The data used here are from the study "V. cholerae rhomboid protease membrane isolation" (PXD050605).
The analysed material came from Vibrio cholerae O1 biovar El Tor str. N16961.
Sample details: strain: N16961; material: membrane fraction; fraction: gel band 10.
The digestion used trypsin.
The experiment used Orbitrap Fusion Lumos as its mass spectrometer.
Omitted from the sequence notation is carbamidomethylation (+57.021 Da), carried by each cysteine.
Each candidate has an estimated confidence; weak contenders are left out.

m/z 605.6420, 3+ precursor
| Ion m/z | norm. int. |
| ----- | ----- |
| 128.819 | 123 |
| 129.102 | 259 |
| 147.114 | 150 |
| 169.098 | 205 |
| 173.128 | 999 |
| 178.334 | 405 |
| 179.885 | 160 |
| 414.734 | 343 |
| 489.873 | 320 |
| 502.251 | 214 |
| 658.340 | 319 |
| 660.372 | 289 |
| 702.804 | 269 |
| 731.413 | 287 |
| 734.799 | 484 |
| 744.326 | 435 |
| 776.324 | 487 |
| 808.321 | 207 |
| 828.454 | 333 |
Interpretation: EEAPKTETTPAAQTAAAK (confidence 60%); else none of these (confidence 40%)
Interpreted peaks: y1-H2O = 129.10, y1 = 147.11, y9++ = 414.73, int PKTETT = 658.34, y7 = 660.37, y8 = 731.41, y9 = 828.45